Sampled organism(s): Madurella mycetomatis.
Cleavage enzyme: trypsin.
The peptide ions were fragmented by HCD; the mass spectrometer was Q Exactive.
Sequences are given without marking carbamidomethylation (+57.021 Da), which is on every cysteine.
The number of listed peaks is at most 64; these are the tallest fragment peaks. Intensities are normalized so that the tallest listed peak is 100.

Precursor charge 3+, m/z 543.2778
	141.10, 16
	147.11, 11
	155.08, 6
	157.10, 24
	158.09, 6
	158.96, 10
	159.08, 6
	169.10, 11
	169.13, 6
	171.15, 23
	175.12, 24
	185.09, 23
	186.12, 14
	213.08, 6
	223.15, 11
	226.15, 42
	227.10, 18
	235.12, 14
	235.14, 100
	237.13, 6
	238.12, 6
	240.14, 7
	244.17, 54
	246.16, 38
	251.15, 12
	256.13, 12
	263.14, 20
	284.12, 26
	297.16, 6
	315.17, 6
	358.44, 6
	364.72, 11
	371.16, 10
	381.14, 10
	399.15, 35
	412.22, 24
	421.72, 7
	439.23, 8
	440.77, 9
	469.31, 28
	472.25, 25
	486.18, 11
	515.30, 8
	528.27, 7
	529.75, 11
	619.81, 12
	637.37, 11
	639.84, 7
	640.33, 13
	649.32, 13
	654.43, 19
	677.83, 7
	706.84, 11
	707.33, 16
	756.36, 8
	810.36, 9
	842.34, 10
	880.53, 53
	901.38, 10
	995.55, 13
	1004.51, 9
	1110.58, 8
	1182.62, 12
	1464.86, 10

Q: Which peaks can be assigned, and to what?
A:
  147.11 y1
  244.17 y2
  469.31 y4
  654.43 y6
  880.53 y8
  440.77 y8++
  995.55 y9
  1110.58 y10
  639.84 y12++
  263.14 b2
  226.15 y2-H2O
  235.14 a2
  238.12 int. SPA-H2O
  256.13 int. SPA
  284.12 int. PAD
  297.16 int. EGK-H2O
  315.17 int. EGK
  371.16 int. SPAD
  399.15 int. PADD
  412.22 int. PEGK
  637.37 int. PEGKPK

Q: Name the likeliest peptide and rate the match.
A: YVSPADDPEGKPKPK 90%